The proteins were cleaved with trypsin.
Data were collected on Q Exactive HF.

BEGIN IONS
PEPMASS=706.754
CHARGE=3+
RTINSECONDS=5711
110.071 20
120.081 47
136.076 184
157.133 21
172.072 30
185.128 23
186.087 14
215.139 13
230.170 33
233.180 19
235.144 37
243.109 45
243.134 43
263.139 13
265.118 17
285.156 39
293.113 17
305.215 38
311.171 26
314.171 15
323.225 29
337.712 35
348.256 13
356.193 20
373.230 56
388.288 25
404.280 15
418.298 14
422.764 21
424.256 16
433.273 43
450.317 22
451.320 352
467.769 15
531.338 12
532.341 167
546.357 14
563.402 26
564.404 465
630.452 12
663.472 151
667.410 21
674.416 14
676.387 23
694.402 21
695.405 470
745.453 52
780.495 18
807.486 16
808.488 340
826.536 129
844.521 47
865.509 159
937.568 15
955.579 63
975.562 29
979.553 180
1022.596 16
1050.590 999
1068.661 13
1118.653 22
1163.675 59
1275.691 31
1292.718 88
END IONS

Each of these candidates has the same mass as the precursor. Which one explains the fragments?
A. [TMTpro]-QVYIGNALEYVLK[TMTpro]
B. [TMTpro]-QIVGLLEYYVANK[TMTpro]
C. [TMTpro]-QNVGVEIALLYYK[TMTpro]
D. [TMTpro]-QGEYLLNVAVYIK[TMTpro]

The answer is [TMTpro]-QVYIGNALEYVLK[TMTpro], option A.

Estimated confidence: confident
Annotated peaks:
ion	m/z
b7	1050.590
b3	695.405
y2	564.404
y1	451.320
b4	808.488
immonium Y	136.076
b6	979.553
b2	532.341
b5	865.509
y3	663.472
y4	826.536
b9	1292.718
y5	955.579
b8	1163.675
int GNA	243.109
int LE	243.134
b1	433.273
int IGN	285.156
intact tag	305.215
int VY-CO	235.144
b9-NH3	1275.691
int GN	172.072
int AL	185.128
int AL-CO	157.133
a3	667.410
int IGNA	356.193
a4	780.495
int EY	293.113
int EY-CO	265.118
a7	1022.596
y5-H2O	937.568
int ALE	314.171
int NA	186.087
y6	1068.661
int LE-CO	215.139
int VY	263.139